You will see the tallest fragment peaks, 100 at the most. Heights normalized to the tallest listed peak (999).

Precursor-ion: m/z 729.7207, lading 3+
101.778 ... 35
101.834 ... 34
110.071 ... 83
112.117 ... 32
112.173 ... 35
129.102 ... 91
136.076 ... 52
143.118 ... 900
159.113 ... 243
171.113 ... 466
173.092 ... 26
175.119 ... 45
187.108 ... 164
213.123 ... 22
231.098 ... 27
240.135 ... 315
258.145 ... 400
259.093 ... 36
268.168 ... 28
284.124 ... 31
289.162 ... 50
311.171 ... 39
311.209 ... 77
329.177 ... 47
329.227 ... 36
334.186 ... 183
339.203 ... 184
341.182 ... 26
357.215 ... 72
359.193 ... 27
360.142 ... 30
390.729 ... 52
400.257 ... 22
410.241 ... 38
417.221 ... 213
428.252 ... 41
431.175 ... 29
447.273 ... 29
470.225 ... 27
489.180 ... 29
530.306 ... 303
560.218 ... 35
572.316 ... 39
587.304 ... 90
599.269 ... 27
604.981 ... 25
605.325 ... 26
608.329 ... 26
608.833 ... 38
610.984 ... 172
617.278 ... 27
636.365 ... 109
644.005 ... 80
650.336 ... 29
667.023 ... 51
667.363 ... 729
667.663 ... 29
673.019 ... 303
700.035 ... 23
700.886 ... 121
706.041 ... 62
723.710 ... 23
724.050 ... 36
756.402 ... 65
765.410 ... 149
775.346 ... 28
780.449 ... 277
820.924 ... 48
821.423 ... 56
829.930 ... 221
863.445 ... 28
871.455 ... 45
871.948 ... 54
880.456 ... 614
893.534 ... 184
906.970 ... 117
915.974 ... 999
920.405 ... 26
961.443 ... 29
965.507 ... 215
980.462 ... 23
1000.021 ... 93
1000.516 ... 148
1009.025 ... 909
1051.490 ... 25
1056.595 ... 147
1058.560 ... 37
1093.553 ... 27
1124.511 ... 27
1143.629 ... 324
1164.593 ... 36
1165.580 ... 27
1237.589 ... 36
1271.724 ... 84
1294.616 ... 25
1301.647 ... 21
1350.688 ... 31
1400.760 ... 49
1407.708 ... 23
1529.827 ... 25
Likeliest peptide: AVSVATEEEKSYLIHIQNR (firm)
Modifications: none
Elemental formula: C95H155N27O32
Theoretical neutral mass: 2186.1331 Da
Matched intensity: 87%
Bonds covered: 18 of 18
Neutral mass: 2186.140 Da
Assigned peaks:
110.07,imm. H
136.08,imm. Y
143.12,a2
159.11,int(VS-CO)
171.11,b2
173.09,int(AT)
175.12,y1
187.11,int(VS)
231.10,int(TE)
240.14,b3-H2O
258.15,b3
259.09,int(EE)
289.16,y2
334.19,y5²⁺
339.20,b4-H2O
357.22,b4
359.19,int(SVAT)
360.14,int(TEE)
390.73,y6²⁺
400.26,a5
410.24,b5-H2O
417.22,y3
428.25,b5
431.18,int(ATEE)
447.27,y7²⁺
530.31,y4
572.32,y9²⁺
636.37,y10²⁺
644.01,y16³⁺
650.34,y5-NH3
667.36,y5
673.02,y17³⁺
700.89,y11²⁺
706.04,y18³⁺
723.71,precursor-H2O³⁺
724.05,precursor-NH3³⁺
756.40,y12-H2O²⁺
765.41,y12²⁺
780.45,y6
821.42,y13-NH3²⁺
829.93,y13²⁺
871.46,y14-H2O²⁺
871.95,y14-NH3²⁺
880.46,y14²⁺
893.53,y7
906.97,y15-H2O²⁺
915.97,y15²⁺
965.51,y16²⁺
1000.02,y17-H2O²⁺
1000.52,y17-NH3²⁺
1009.03,y17²⁺
1056.60,y8
1058.56,y18²⁺
1143.63,y9
1271.72,y10
1294.62,b12
1400.76,y11
1407.71,b13

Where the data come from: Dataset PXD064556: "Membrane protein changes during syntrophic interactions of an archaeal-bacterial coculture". Species in the dataset: Nitratidesulfovibrio vulgaris str. Hildenborough and Methanococcus maripaludis S2. Conditions of this sample: treatment: monoculture; material: whole cells; medium: CCMA medium, anaerobic, 37 °C; time: stationary phase. Peptides were generated by digestion with trypsin. Setup: Orbitrap Exploris 480, HCD.